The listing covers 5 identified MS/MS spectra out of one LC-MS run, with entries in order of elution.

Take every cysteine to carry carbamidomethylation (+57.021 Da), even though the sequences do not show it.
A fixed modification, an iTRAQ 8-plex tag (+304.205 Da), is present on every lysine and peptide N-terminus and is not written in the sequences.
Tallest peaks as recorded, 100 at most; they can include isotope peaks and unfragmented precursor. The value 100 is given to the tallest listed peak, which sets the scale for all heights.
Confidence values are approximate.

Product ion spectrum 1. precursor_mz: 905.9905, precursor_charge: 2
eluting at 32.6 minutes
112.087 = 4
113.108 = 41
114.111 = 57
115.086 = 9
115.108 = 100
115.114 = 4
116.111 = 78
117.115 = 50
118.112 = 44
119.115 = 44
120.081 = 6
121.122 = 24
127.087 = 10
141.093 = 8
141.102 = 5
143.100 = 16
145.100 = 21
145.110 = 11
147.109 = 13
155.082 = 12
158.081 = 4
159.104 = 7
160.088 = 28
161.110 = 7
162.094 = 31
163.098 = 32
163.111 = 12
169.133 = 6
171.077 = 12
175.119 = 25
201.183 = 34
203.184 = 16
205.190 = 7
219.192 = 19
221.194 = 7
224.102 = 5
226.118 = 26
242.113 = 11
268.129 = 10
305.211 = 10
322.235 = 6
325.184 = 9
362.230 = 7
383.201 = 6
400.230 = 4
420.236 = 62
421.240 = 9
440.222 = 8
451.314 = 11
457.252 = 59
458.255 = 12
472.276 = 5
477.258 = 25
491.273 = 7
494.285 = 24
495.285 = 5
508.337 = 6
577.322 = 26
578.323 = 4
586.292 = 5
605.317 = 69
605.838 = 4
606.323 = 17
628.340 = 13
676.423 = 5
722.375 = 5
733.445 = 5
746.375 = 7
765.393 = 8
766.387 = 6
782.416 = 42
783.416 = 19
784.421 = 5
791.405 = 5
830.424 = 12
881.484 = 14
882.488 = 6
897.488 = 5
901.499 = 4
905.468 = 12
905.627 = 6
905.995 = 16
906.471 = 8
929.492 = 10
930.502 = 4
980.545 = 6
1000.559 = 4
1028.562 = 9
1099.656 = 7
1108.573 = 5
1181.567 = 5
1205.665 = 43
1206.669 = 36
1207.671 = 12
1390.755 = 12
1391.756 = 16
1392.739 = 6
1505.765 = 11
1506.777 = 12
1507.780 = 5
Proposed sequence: DGQPQVVPVEGPQR picked at isotope +1, 99%
Fragment matches: imm(R-NH3) (112.09); reporter (113.11); reporter (114.11); reporter (115.11); reporter (115.11); reporter (116.11); reporter (117.12); reporter (118.11); reporter (119.12); reporter (121.12); int GP-CO (127.09); int GP (155.08); y1+ (175.12); int QP (226.12); tag ion (305.21); int PQV (325.18); y3-NH3+ (383.20); y3+ (400.23); b1+ (420.24); b1+ 13C (421.24); y4-NH3+ (440.22); y4+ (457.25); y4+ 13C (458.26); b2+ (477.26); a3+ (577.32); a3+ 13C (578.32); y5+ (586.29); b3+ (605.32); b3+ 13C (606.32); y7-NH3+ (765.39); y7+ (782.42); y7+ 13C (783.42); y7+ 13C2 (784.42); b5+ (830.42); y8+ (881.48); y8+ 13C (882.49); a6+ (901.50); b6+ (929.49); b6+ 13C (930.50); y9+ (980.55); b7+ (1028.56); b8-NH3+ (1108.57); y11+ (1205.67); y11+ 13C (1206.67); y11+ 13C2 (1207.67); y13+ (1390.76); y13+ 13C (1391.76); b11-H2O+ (1392.74)

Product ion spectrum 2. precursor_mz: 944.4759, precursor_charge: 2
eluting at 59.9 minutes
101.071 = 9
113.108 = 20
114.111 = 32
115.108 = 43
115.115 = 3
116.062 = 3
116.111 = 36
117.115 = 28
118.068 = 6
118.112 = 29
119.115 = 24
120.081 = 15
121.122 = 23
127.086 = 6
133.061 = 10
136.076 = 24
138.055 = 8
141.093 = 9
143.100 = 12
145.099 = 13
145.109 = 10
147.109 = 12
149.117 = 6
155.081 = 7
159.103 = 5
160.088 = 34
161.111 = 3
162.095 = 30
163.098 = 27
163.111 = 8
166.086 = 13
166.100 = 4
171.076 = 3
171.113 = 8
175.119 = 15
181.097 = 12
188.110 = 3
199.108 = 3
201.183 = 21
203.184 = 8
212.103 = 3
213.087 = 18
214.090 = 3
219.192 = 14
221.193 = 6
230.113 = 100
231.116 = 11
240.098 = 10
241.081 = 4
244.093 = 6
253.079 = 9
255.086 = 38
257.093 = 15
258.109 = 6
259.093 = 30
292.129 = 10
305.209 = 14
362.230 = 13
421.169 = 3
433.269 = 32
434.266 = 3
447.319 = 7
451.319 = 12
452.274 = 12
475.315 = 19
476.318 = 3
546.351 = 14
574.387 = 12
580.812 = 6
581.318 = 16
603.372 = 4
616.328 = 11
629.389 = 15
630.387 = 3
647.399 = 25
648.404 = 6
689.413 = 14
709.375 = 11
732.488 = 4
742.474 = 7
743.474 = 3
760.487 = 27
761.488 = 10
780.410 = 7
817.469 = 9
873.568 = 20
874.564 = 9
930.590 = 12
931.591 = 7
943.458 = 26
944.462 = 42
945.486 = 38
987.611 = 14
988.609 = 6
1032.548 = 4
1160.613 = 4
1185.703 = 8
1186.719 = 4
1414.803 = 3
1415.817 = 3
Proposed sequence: GIVDQSQQAYQEAF, 90%
Fragment matches: imm(Q) (101.07); reporter (113.11); reporter (114.11); reporter (115.11); reporter (115.12); reporter (116.11); reporter (117.12); reporter (118.11); reporter (119.12); reporter (121.12); imm(Y) (136.08); y1+ (166.09); tag ion (305.21); b1+ (362.23); a2+ (447.32); b2+ (475.32); b2+ 13C (476.32); b3+ (574.39); b4+ (689.41); b5+ (817.47); b7+ (1032.55); b8+ (1160.61)

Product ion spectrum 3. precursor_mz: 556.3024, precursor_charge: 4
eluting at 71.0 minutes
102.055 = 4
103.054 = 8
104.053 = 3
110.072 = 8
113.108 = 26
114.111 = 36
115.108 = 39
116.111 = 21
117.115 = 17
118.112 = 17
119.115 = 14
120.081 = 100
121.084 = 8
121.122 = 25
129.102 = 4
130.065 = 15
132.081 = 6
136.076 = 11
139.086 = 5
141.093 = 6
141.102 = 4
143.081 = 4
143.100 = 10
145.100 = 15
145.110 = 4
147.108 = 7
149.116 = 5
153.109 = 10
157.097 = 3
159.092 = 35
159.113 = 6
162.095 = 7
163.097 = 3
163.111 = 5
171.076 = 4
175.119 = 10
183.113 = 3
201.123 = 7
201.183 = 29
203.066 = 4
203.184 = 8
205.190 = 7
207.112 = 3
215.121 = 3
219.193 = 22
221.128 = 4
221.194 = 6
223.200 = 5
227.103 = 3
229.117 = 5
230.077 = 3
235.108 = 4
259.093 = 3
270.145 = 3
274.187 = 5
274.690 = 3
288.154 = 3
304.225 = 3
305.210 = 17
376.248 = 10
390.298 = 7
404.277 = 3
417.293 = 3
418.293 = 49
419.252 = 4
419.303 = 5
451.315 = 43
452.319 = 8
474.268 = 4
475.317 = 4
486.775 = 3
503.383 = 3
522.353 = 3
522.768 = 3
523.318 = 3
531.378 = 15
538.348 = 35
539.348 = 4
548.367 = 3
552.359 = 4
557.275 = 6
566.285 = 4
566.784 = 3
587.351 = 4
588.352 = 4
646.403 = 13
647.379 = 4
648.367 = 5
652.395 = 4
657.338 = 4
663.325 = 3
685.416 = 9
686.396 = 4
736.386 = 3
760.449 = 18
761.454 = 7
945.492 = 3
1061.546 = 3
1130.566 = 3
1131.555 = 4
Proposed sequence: LLDNWDSVTSTFSK picked at isotope +1, 99%
Fragment matches: reporter (113.11); reporter (114.11); reporter (115.11); reporter (116.11); reporter (117.12); reporter (118.11); reporter (119.12); reporter (121.12); imm(W) (159.09); int SVT-H2O (270.15); int SVT (288.15); tag ion (305.21); a1+ (390.30); b1+ (418.29); y1+ (451.32); y1+ 13C (452.32); a2+ (503.38); b2+ (531.38); y2+ (538.35); y2+ 13C (539.35); b3+ (646.40); y3+ (685.42); b4+ (760.45); b4+ 13C (761.45); b6+ (1061.55); b7-H2O+ (1130.57); b7-NH3+ (1131.56)

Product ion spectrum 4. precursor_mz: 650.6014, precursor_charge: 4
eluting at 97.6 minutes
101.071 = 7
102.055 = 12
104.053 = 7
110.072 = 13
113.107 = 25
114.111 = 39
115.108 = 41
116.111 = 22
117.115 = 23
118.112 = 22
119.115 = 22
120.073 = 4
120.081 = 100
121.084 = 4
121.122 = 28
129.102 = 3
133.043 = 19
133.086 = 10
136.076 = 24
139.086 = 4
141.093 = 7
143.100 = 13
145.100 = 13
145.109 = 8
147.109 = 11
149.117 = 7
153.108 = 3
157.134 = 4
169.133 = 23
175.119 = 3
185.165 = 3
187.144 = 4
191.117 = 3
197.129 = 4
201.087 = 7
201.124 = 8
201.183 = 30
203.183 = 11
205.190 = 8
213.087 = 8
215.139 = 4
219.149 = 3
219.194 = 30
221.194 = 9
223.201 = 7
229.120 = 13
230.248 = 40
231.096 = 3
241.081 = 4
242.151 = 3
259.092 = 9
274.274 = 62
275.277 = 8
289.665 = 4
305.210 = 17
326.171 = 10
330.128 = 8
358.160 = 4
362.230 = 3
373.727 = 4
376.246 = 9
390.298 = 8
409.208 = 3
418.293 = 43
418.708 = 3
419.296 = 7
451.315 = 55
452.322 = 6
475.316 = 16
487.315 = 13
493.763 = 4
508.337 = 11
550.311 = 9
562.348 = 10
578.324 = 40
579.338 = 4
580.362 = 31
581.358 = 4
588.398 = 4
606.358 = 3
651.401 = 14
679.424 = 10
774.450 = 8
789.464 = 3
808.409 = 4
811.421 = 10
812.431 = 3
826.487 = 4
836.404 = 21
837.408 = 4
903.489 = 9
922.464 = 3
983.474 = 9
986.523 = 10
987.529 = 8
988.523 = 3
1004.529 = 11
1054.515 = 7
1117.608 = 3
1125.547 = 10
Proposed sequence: ICPVETLVEEAIQCAEK picked at isotope +2, 99%
Fragment matches: imm(Q) (101.07); imm(E) (102.06); reporter (113.11); reporter (114.11); reporter (115.11); reporter (116.11); reporter (117.12); reporter (118.11); reporter (119.12); reporter (121.12); imm(C(cam)) (133.04); tag ion (305.21); int PVE (326.17); int EEA (330.13); int VEE (358.16); a1+ (390.30); b1+ (418.29); b1+ 13C (419.30); y1+ (451.32); y1+ 13C (452.32); y2-H2O+ (562.35); b2+ (578.32); y2+ (580.36); b4+ (774.45); y4+ (811.42); y4+ 13C (812.43); b5+ (903.49); y5-NH3+ (922.46); b6-H2O+ (986.52); b6-H2O+ 13C (987.53); b6+ (1004.53); b7+ (1117.61)

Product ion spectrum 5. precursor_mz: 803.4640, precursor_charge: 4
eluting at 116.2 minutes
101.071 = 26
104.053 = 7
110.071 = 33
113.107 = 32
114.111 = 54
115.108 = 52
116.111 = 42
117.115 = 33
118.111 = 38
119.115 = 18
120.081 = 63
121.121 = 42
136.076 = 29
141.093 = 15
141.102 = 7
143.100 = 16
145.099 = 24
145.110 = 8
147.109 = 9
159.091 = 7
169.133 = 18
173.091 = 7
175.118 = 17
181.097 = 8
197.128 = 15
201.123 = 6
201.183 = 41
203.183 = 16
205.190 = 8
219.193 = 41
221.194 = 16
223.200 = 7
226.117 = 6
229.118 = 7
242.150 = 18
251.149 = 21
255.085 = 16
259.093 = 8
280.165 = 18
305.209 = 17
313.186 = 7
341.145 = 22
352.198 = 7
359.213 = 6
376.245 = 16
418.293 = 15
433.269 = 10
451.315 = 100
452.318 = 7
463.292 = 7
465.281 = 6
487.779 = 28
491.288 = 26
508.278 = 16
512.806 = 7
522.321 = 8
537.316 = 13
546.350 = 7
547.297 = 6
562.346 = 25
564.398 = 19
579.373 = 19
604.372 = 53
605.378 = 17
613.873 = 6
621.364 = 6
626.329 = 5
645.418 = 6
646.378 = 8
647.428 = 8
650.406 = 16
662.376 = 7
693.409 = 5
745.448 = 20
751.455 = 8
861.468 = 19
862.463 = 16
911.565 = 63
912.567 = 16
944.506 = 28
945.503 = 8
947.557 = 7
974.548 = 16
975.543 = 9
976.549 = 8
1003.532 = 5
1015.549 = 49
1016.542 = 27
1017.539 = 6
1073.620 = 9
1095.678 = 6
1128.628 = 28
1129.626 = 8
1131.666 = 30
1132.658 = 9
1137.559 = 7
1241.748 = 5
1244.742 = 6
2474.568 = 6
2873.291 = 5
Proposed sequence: WLPAGDALLQMITIHLPSPVTAQK picked at isotope +2, 90%
Fragment matches: imm(Q) (101.07); imm(M) (104.05); imm(H) (110.07); reporter (113.11); reporter (114.11); reporter (115.11); reporter (116.11); reporter (117.12); reporter (118.11); reporter (119.12); reporter (121.12); imm(W) (159.09); int PAG (226.12); tag ion (305.21); int PAGD (341.15); int TIH (352.20); y1+ (451.32); y1+ 13C (452.32); a1+ (463.29); y6-H2O++ (465.28); b1+ (491.29); y2-NH3+ (562.35); y2+ (579.37); b2+ (604.37); b2+ 13C (605.38); y9-H2O++ (613.87); y3+ (650.41); y4+ (751.46); b6+ (944.51); b6+ 13C (945.50); b7+ (1015.55); b8+ (1128.63); b8+ 13C (1129.63); y8+ (1131.67); y9+ (1244.74)

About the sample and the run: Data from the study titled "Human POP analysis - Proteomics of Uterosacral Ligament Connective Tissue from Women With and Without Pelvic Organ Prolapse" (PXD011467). Source species: Homo sapiens. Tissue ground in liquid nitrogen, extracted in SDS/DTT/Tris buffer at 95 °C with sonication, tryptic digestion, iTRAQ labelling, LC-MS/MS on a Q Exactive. Experimental condition: material: uterosacral ligament connective tissue. Proteins were proteolysed with trypsin. Analysis was carried out on Q Exactive.